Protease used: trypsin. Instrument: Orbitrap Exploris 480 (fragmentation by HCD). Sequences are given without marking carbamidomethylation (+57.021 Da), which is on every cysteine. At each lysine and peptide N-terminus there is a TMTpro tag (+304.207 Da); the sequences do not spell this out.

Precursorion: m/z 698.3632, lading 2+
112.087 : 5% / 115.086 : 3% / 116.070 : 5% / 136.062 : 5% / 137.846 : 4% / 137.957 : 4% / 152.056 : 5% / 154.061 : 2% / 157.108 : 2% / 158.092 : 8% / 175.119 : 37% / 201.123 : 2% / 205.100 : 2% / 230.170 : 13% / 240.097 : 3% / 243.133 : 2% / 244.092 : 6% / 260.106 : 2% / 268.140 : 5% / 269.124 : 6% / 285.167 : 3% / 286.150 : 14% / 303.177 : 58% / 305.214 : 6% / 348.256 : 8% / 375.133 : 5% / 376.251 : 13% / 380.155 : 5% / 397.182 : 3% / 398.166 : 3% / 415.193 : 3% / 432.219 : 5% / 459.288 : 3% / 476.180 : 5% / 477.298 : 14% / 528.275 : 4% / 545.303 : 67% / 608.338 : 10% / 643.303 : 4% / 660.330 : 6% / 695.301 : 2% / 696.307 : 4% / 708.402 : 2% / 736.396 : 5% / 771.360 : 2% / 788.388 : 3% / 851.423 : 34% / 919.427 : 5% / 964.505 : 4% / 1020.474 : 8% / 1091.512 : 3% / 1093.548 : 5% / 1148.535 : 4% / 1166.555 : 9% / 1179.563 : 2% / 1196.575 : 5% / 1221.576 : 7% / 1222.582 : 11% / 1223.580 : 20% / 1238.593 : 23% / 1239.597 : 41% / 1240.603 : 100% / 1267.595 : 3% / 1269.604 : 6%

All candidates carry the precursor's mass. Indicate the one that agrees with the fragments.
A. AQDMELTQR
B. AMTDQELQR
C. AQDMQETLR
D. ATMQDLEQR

It is D, ATMQDLEQR. Counting the matched b and y ions gives 5 for A, 9 for B, 3 for C and 15 for D.

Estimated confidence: firm
Labelled peaks:
ion	m/z
immonium R-NH3	112.087
y1-H2O	157.108
y1-NH3	158.092
y1	175.119
int LE	243.133
int QD	244.092
int MQ	260.106
y2-H2O	285.167
y2-NH3	286.150
y2	303.177
whole tag	305.214
a1	348.256
int MQD	375.133
b1	376.251
y3-NH3	415.193
y3	432.219
b2-H2O	459.288
int TMQD	476.180
b2	477.298
y4-NH3	528.275
y4	545.303
b3	608.338
y5-NH3	643.303
y5	660.330
a4	708.402
b4	736.396
y6-NH3	771.360
y6	788.388
b5	851.423
y7	919.427
b6	964.505
y8	1020.474
b7	1093.548